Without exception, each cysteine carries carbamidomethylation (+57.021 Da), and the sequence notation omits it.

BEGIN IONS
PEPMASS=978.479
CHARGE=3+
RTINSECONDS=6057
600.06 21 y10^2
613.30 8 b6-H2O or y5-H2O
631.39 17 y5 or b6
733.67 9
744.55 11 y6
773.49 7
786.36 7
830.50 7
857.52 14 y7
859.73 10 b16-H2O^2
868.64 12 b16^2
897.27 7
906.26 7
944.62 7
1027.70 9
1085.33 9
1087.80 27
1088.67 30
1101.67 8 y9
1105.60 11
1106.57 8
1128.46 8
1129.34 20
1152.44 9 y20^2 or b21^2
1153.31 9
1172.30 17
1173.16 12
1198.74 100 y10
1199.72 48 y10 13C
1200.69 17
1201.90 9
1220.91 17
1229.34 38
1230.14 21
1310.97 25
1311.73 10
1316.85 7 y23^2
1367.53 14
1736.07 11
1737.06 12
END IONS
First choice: MGIETVKPSPNFDDGFPDELINELQK [fairly confident, 90%]
PTMs: none | Elemental formula: C130H201N31O44S | Calculated mass: 2932.4164 Da | Intensity explained: 41% | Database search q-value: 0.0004 | Source protein: Phosphopentomutase (DeoB, Q601I1) | Stretches of unproven order: M1-I3, E4-F16, D18-E19, I21-K26

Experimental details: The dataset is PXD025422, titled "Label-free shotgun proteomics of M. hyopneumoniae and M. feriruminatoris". The study's record names Mesomycoplasma hyopneumoniae 232 and Mycoplasma feriruminatoris. Sample conditions: strain: 232; material: cells; medium: Hayflick medium without glucose with 0.5% sodium pyruvate; time: 48 h growth. Digest: trypsin. Precursors were fragmented using CID; instrument: LTQ Orbitrap Velos. MS2 resolution: low (0.5 m/z tolerance).